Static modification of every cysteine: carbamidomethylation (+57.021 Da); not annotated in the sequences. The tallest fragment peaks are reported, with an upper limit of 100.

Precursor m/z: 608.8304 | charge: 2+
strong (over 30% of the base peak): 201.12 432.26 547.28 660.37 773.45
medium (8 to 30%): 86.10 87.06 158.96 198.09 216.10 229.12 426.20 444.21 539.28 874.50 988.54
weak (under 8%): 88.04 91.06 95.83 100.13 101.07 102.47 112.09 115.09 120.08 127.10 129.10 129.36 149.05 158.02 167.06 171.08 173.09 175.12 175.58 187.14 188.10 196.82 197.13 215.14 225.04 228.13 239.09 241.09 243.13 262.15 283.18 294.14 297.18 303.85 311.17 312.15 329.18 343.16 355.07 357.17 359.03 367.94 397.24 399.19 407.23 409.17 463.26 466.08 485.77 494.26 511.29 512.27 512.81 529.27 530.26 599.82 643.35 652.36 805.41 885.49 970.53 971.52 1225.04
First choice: DLNTLIN[+0.9840]GLSR
Est. probability: 99%
PTMs: deamidation on N7; Monoisotopic mass: 1215.6459 Da; Precursor error: +0.3 ppm; Share of listed intensity explained: 81%; Protein match: Putative glycosyltransferase family 2 (NCAV_1082, A0A2K5ARM8); Residues: 288-298; Order taken from the database: D1-L2, G8-L9
Assigned peaks: 86.10 -> immonium L/I, 87.06 -> immonium N, 88.04 -> a1, 112.09 -> immonium R-NH3, 175.12 -> y1, 187.14 -> int(TL-CO), 188.10 -> int(NT-CO), 197.13 -> int(TL-H2O), 198.09 -> int(NT-H2O), 201.12 -> a2, 215.14 -> int(TL), 216.10 -> int(NT), 228.13 -> int(LN), 229.12 -> b2, 262.15 -> y2, 311.17 -> int(LNT-H2O), 329.18 -> int(LNT), 343.16 -> b3, 426.20 -> b4-H2O, 432.26 -> y4, 444.21 -> b4, 485.77 -> y9-H2O²⁺, 529.27 -> y5-H2O, 530.26 -> y5-NH3, 539.28 -> b5-H2O, 547.28 -> y5, 599.82 -> precursor-H2O²⁺, 652.36 -> b6-H2O, 660.37 -> y6, 773.45 -> y7, 874.50 -> y8, 970.53 -> y9-H2O, 971.52 -> y9-NH3, 988.54 -> y9

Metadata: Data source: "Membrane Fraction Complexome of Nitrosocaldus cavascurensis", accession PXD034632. Derived from Candidatus Nitrosocaldus cavascurensis. Experimental condition: material: cell membrane fraction; medium: freshwater medium with 1 mM ammonium chloride and 1 mM pyruvate; setting: bioreactor batch culture at 68 °C, pH 7.0; extract: n-dodecyl-beta-D-maltoside solubilized membrane proteins, blue-native PAGE gel bands. Proteins were proteolysed with trypsin. Instrument for these spectra: Q Exactive HF. These are deconvoluted peaks, so an ion of higher charge, the precursor included, can appear at its 1+ m/z.